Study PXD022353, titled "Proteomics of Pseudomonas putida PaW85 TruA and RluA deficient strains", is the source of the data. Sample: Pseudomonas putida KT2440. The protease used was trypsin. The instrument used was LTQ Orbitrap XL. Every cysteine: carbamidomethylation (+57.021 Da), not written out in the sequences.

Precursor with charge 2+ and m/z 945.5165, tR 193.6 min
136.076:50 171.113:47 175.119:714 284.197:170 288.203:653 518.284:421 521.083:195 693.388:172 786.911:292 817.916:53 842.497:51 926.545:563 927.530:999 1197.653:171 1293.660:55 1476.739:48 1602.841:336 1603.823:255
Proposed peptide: VAIITLEDARDIYELR
Reliability: 0.90
Lower-ranked matches: n/a
Mass error: -3.9 ppm; Share of listed intensity explained: 53%; Bonds covered: 6 of 15; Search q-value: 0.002; Measured neutral mass: 1889.018 Da; Residues whose order the peaks leave open: V1-A2, I4-D8, A9-D11, I12-E14
Peak assignments: 136.076 imm Y, 171.113 b2, 175.119 y1, 284.197 b3, 288.203 y2, 518.284 y8^2, 693.388 y5, 1197.653 b11, 1476.739 y12-NH3, 1602.841 b14